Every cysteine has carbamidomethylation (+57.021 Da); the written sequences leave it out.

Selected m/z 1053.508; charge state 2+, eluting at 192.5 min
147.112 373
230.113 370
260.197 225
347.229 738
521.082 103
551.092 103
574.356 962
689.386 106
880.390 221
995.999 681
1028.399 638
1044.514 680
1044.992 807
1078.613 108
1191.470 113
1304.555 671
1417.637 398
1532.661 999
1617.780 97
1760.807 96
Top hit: DYNNSRYDYILDNLSLK
Reliability: 0.75
Other candidates: DYNNSRYDYIIDNLSLK 0.25
Measured neutral mass: 2105.001 Da
Interpreted peaks under the best match:
- 1532.661: b(12)+
- 574.356: y(5)+
- 1044.992: precursor-NH3++
- 347.229: y(3)+
- 995.999: y(16)++
- 1044.514: precursor-H2O++
- 1304.555: b(10)+
- 1028.399: b(8)+
- 1417.637: b(11)+
- 147.112: y(1)+
- 260.197: y(2)+
- 880.390: b(14)++
- 1191.470: b(9)+
- 1078.613: y(9)+
- 689.386: y(6)+

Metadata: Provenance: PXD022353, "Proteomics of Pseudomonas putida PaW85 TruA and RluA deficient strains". Taxonomy: Pseudomonas putida KT2440. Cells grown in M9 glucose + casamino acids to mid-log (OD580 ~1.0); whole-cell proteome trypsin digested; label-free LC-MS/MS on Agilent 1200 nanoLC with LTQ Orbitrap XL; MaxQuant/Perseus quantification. Sample details: strain: PaW85 (KT2440 isogenic); material: whole cells; genotype: truA deletion; medium: M9 glucose + casamino acids; time: mid-log phase. Proteins were proteolysed with trypsin. Acquisition was done on LTQ Orbitrap XL.